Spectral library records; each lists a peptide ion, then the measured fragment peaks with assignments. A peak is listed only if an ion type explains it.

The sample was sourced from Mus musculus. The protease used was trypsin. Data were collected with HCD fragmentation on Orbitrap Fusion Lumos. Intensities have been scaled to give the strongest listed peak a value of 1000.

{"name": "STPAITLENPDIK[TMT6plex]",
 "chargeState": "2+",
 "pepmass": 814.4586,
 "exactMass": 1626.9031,
 "mass_to_charge": [141.102,169.097,187.144,189.087,197.128,212.103,213.087,215.139,230.170,252.134,268.129,270.145,282.181,286.140,329.182,339.167,357.177,376.276,383.229,452.251,489.360,553.299,604.387,625.356,683.430,701.440,798.456,926.513,927.502,944.524,1057.608,1158.656,1271.739],
 "RelativeIntensity": [143,448,89,33,36,38,33,106,215,35,95,51,211,32,29,74,132,429,141,30,743,29,79,50,37,1000,70,80,33,307,243,355,64],
 "assignment": ["PA-CO internal","PA internal","IT-CO internal","b2","IT-H2O internal","NP internal","PD internal","IT internal","whole tag","TPA-H2O internal","b3-H2O","TPA internal","PAI internal","b3","a4","b4-H2O","b4","y1","TPAI internal","b5-H2O","y2","b6-H2O","y3","PAITLE internal","y4-H2O","y4","y5-NH3","y6-H2O","y6-NH3","y6","y7","y8","y9"]}
Chance of being right: 0.99

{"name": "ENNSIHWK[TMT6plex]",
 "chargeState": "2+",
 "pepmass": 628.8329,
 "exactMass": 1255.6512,
 "mass_to_charge": [184.072,202.082,226.082,229.093,230.170,244.093,251.150,296.151,324.146,338.182,340.125,358.136,376.276,406.753,427.157,428.142,445.168,540.241,545.329,562.355,619.829,667.317,677.300,695.311,699.414,812.499,899.530,1013.571],
 "RelativeIntensity": [20,29,86,36,133,105,19,69,62,21,55,37,514,18,130,25,78,25,34,1000,27,20,25,41,541,85,45,21],
 "assignment": ["NS-H2O internal","NS internal","b2-H2O","NN internal","whole tag","b2","IH internal","HW-CO internal","HW internal","SIH internal","b3-H2O","b3","y1","y4²⁺","b4-H2O","b4-NH3","b4","b5-H2O","y2-NH3","y2","prec-H2O²⁺","a6","b6-H2O","b6","y3","y4","y5","y6"]}
Chance of being right: 0.99

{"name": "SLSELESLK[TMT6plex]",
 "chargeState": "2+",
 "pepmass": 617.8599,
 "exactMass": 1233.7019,
 "mass_to_charge": [173.129,201.124,230.170,270.145,312.156,330.166,359.250,376.276,399.188,489.360,576.392,687.425,705.435,818.518],
 "RelativeIntensity": [139,71,177,43,27,30,26,1000,35,604,162,24,123,48],
 "assignment": ["a2","b2","whole tag","b3-H2O","LSE-H2O internal","LSE internal","y1-NH3","y1","b4-H2O","y2","y3","y4-H2O","y4","y5"]}
Chance of being right: 0.99

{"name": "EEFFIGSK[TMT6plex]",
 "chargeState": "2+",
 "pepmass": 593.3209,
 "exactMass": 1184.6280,
 "mass_to_charge": [120.081,230.170,231.098,233.165,241.082,249.124,259.093,259.109,261.160,267.149,277.119,295.144,376.276,388.151,406.161,424.187,463.308,502.319,520.330,615.403,633.414,780.482,927.549],
 "RelativeIntensity": [592,134,147,52,130,16,369,13,11,135,31,56,206,98,110,12,153,40,1000,15,467,169,44],
 "assignment": ["imm. F","whole tag","a2","FI-CO internal","b2-H2O","EF-CO internal","b2","EF-H2O internal","FI internal","FF-CO internal","EF internal","FF internal","y1","b3-H2O","b3","EFF internal","y2","y3-H2O","y3","y4-H2O","y4","y5","y6"]}
Chance of being right: 0.99